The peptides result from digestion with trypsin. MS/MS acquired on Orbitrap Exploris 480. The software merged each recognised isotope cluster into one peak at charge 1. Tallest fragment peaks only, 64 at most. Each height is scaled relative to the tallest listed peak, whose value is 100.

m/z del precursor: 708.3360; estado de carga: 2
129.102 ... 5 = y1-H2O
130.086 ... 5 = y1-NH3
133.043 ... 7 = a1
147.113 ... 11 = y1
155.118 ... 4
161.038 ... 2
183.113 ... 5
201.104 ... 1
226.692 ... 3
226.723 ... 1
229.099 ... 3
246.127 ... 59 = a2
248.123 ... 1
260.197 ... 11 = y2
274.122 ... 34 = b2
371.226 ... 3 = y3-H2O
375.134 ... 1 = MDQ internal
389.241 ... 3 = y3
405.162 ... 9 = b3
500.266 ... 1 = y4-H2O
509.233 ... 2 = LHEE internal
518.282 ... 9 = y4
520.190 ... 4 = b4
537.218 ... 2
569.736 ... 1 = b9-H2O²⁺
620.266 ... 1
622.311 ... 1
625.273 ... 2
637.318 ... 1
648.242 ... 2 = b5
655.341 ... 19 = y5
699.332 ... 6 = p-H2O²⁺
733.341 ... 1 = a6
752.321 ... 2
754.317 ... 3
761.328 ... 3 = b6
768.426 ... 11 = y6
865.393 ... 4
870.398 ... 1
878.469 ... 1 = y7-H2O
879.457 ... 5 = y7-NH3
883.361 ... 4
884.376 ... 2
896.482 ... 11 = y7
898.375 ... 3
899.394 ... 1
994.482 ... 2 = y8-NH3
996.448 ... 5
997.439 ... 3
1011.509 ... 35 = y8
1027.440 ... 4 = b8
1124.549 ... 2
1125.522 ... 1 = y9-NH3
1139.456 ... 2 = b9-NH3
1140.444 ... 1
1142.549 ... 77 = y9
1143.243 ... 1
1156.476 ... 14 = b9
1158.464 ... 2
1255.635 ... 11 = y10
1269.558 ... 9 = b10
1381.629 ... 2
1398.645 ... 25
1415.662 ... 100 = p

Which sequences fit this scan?
C[Carbamidomethyl]LMDQLHEELK (very strong)

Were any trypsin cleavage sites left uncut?
None.

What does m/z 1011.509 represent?
The m/z 1011.509 peak is y8, meaning the last 8 residues (DQLHEELK), charge 1+.

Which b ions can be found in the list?
b2, b3, b4, b5, b6, b8, b9 and b10.